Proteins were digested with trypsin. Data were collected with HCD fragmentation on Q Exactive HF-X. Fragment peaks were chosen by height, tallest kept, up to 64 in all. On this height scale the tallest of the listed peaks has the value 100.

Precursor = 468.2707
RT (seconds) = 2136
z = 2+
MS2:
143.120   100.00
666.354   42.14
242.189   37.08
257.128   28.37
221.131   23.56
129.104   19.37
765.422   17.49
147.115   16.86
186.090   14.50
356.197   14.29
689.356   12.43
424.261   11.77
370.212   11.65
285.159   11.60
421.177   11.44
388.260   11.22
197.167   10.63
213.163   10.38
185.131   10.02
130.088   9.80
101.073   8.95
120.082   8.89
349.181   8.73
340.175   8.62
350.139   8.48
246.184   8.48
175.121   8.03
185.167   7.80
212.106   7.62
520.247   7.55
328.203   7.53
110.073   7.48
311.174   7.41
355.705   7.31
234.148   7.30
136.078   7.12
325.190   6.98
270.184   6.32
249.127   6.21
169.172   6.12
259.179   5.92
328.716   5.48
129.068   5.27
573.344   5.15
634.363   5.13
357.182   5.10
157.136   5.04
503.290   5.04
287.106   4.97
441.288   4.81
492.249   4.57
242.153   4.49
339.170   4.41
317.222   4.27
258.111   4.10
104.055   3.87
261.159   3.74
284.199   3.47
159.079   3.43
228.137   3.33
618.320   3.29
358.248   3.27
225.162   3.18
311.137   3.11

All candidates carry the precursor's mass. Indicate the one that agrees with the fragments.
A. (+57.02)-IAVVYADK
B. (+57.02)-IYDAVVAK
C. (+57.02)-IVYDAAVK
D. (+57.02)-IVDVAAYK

Answer: C
b and y ions with a match: 3 for A, 4 for B, 8 for C and 4 for D.

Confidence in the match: very likely, 85%
Fragment matches: 129.104 [y1-H2O+]; 130.088 [y1-NH3+]; 136.078 [Y immonium]; 143.120 [a1+]; 147.115 [y1+]; 242.153 [internal AAV]; 242.189 [a2+]; 246.184 [y2+]; 258.111 [internal DAA]; 270.184 [b2+]; 317.222 [y3+]; 350.139 [internal YDA]; 357.182 [internal DAAV]; 388.260 [y4+]; 421.177 [internal YDAA]; 503.290 [y5+]; 666.354 [y6+]; 765.422 [y7+]